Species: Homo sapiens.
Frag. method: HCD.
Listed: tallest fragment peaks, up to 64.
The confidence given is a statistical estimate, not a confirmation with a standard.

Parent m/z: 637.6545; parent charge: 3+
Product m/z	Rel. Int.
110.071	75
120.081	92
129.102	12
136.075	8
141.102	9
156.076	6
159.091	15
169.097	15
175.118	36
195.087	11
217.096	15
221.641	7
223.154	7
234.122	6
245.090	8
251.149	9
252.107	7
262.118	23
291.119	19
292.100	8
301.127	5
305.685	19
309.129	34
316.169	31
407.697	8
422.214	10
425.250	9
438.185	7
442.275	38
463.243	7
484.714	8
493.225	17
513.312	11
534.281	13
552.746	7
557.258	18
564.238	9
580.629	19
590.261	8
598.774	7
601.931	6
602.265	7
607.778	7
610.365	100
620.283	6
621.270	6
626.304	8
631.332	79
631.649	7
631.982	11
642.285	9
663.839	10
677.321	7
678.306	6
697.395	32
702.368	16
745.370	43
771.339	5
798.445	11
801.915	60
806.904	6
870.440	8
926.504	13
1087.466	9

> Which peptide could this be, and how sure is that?
#1 NGHLYREDQTSPAPGLR | secure

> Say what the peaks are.
175.118 y(1)
442.275 y(4)
221.641 y(4)^2
513.312 y(5)
610.365 y(6)
305.685 y(6)^2
697.395 y(7)
798.445 y(8)
926.504 y(9)
663.839 y(12)^2
745.370 y(13)^2
801.915 y(14)^2
870.440 y(15)^2
580.629 y(15)^3
309.129 b(3)
422.214 b(4)
493.225 b(8)^2
557.258 b(9)^2
607.778 b(10)^2
425.250 y(4)-17
291.119 b(3)-18
292.100 b(3)-17
484.714 b(8)-17^2
598.774 b(10)-18^2
642.285 b(11)-18^2
631.649 parent-18^3
631.982 parent-17^3
141.102 int PA-28
169.097 int PA
195.087 int GH
223.154 int HL-28
251.149 int HL
564.238 int YRED
110.071 immonium H
136.075 immonium Y